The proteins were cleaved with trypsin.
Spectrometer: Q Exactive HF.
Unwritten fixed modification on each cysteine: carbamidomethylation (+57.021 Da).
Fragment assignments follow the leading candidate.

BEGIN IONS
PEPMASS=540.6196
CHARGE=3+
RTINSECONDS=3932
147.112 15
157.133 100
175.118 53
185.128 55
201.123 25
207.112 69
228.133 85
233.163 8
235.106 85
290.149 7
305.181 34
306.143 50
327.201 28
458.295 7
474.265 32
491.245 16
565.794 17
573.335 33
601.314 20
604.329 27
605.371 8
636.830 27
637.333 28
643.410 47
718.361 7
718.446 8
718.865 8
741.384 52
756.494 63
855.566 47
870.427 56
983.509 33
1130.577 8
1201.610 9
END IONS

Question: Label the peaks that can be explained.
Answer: y1 = 147.11, a2 = 157.13, b2 = 185.13, internal AY-CO = 207.11, internal AY = 235.11, internal AAF = 290.15, y3 = 305.18, internal AYA = 306.14, y5 = 491.25, y10++ = 565.79, y11++ = 601.31, y6 = 604.33, y12++ = 636.83, b6 = 637.33, y13++ = 718.36, y13++ iso1 = 718.87, y7 = 741.38, y8 = 870.43, y9 = 983.51, y10 = 1130.58, y11 = 1201.61

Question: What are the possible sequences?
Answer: LAYAAFLEHLADGTK (0.99)

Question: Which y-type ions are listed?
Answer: y1, y3, y5, y6, y7, y8, y9, y10, y11, y12 and y13.

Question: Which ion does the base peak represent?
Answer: The ion a2 accounts for m/z 157.133: the first 2 residues (LA), charge 1+, minus CO.